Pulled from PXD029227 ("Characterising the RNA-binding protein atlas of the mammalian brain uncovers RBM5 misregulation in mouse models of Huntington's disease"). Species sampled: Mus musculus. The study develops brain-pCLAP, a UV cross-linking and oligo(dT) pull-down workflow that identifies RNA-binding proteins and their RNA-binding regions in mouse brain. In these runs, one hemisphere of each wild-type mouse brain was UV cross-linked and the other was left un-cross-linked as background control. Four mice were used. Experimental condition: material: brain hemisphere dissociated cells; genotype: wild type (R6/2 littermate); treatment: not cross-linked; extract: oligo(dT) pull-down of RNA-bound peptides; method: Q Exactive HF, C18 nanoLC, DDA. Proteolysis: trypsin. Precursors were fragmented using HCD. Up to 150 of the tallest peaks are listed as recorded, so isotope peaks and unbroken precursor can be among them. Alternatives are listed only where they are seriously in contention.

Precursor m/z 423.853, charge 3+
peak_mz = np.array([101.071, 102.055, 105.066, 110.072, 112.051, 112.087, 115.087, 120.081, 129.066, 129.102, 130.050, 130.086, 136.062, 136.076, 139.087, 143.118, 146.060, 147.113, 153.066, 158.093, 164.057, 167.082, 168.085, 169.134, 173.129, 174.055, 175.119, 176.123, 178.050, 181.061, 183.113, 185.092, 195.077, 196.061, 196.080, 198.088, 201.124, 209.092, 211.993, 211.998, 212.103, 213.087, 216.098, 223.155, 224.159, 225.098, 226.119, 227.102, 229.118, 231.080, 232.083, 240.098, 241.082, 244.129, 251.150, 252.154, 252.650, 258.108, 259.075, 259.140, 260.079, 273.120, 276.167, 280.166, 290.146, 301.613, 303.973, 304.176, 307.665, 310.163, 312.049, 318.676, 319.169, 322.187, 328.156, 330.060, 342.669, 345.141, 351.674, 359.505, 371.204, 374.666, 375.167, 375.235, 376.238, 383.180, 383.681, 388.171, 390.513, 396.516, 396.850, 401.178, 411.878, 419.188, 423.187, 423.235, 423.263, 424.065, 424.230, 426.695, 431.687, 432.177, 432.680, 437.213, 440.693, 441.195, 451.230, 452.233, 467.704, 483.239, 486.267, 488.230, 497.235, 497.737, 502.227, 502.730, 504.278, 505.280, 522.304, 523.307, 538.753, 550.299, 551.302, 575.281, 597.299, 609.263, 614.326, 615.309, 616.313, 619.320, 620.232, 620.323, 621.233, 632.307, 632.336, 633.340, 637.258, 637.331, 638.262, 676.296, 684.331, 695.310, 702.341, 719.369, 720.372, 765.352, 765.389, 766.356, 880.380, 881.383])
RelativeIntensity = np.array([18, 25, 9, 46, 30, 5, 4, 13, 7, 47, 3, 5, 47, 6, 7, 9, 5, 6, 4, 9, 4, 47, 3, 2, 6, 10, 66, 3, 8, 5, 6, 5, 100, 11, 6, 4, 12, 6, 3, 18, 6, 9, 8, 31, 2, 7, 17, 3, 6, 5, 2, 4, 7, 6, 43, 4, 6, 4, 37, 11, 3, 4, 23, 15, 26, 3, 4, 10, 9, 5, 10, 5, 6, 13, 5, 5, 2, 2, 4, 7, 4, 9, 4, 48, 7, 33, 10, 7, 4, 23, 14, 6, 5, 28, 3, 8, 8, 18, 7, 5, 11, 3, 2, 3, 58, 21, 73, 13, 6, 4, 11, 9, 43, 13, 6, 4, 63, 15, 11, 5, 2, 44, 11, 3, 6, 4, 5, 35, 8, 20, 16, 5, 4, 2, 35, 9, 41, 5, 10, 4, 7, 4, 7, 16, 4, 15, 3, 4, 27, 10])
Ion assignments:
| m/z | ion |
|---|---|
| 175.12 | y1 +R |
| 290.15 | y2 +D |
| 419.19 | y3 +E |
| 637.26 | y4 +W(+31.99) |
| 765.35 | y5 +K |
| 383.18 | y5^2+ |
| 880.38 | y6 +D |
| 440.69 | y6^2+ |
| 497.24 | y7^2+ +I |
| 158.09 | y1-NH3 |
| 273.12 | y2-NH3 |
| 401.18 | y3-H2O |
| 620.23 | y4-NH3 |
| 374.67 | y5-NH3^2+ |
| 431.69 | y6-H2O^2+ |
| 432.18 | y6-NH3^2+ |
| 488.23 | y7-H2O^2+ |
| 213.09 | b2-CH4SO |
| 259.08 | b2-H2O |
| 441.20 | b4-CH4SO |
| 102.06 | a1 |
| 575.28 | int. IDKW(+31.99) |
| 112.09 | Imm-R-NH3 |
| 176.12 | y1 isotope |
| 260.08 | b2-H2O isotope |
| 375.17 | y5-NH3^2+ isotope |
| 383.68 | y5^2+ isotope |
| 432.68 | y6-NH3^2+ isotope |
| 497.74 | y7^2+ isotope |
| 621.23 | y4-NH3 isotope |
| 638.26 | y4 isotope |
| 766.36 | y5 isotope |
| 881.38 | y6 isotope |
First choice: EM(+15.99)IDKW(+31.99)EDR
Conf.: 0.90
PTMs: oxidation on M2 and dioxidation on W6; Chemical formula: C52H80N14O21S; Monoisotopic mass: 1268.5343 Da; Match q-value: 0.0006; Protein's organism: Mus musculus; Order not shown by the fragments: E1-M2